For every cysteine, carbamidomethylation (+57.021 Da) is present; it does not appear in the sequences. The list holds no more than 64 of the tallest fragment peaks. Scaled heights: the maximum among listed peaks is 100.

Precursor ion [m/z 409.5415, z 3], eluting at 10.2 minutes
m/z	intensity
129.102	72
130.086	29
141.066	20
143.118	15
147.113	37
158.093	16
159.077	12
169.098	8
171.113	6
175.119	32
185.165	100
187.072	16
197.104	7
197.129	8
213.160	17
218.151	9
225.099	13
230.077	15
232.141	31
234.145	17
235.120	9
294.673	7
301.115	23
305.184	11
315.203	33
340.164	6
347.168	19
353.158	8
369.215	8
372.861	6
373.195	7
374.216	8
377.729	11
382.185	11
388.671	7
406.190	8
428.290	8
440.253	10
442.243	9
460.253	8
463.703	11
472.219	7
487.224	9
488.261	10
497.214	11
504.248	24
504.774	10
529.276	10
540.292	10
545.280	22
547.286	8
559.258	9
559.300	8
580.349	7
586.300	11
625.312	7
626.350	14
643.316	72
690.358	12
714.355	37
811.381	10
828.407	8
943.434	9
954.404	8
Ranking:
1. LVADNAGGSHASK 0.99
PTMs: none
Elemental formula: C50H83N17O19
Monoisotopic mass: 1225.6051 Da
Error: -2.0 ppm
Protein match: Interferon regulatory factor 2-binding protein 2 (IRF2BP2, Q7Z5L9)
Location: 430-442
Measured neutral mass: 1225.603 Da
Order not fixed by the main ion series: L1-V2
Peak identities:
y1 147.113
y2 234.145
y3 305.184
y4 442.243
y5 529.276
y6 586.300
y7 643.316
y8 714.355
y9 828.407
y10 943.434
y10(2+) 472.219
b2 213.160
y1-H2O 129.102
y1-NH3 130.086
y7-H2O 625.312
y9-NH3 811.381
y9-NH3(2+) 406.190
y10-NH3(2+) 463.703
a2 185.165
internal-ADN 301.115
internal-GSHA 353.158

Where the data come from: The sample derives from Homo sapiens. Recorded for this sample: clinical group: histologically normal; time: adult; material: monocytes; extract: basic reversed-phase peptide fractionation; method: basic reversed-phase fractionation, LTQ Orbitrap Elite; fraction: 25. Fragmented using HCD.